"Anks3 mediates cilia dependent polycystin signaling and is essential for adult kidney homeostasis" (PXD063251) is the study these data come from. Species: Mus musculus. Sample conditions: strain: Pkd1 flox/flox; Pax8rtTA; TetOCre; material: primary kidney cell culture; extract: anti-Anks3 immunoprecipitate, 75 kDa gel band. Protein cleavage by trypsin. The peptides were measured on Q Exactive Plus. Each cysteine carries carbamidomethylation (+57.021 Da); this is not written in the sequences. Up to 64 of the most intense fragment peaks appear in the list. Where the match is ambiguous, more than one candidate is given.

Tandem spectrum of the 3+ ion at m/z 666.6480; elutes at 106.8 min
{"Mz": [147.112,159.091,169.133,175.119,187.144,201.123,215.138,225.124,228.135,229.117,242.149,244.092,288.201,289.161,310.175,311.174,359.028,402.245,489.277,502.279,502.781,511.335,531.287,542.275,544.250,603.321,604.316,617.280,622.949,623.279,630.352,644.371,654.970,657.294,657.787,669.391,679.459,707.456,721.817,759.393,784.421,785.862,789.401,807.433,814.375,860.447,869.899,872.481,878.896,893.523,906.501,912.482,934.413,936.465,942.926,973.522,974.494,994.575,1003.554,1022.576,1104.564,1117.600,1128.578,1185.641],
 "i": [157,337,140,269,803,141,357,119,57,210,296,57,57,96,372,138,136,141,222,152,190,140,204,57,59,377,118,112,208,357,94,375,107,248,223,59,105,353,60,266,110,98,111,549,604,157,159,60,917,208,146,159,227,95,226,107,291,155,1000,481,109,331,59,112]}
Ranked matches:
  IQEGKEPEEFWNSLGGR with a sodium ion in place of a proton (+21.982 Da); the site is not settled [strong, 90%]
Protein's organism: Mus musculus
Peak labels:
y_15^2	878.896
y_14^2	814.375
y_6	603.321
Imm-W	159.091
b_2	242.149
y_1	175.119
y_11^2	657.294
y_16-17^2	934.413
y_16^2	942.926
y_5	489.277
y_15-18^2	869.899
y_4	402.245
b_2-17	225.124
y_7	789.401
y_13^2	785.862
y_3	289.161
y_8	936.465
y_12^2	721.817
y_9^2	544.250
int LGG	228.135